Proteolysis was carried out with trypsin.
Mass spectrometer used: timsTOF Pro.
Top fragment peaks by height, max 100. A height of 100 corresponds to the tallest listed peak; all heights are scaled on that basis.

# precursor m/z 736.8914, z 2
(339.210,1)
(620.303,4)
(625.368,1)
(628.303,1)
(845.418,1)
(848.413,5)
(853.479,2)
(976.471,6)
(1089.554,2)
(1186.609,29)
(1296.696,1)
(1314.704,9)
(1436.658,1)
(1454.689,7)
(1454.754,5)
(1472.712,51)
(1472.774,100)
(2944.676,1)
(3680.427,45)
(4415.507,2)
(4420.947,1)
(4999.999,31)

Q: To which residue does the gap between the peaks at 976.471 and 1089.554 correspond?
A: The gap comes to 113.083. The residue that fits is leucine or isoleucine (L/I), residue mass 113.084.

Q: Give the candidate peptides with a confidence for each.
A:
- GTKPLQLDENTTR - 0.99

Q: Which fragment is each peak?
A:
ion	m/z
y5	620.303
b6	625.368
y7	848.413
b8	853.479
y8	976.471
y9	1089.554
y10	1186.609
y11-H2O	1296.696
y11	1314.704
precursor	1472.774

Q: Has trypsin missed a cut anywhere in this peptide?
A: There are none.

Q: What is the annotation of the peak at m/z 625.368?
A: The peak at m/z 625.368 is b6: the first 6 residues (GTKPLQ), charge 1+.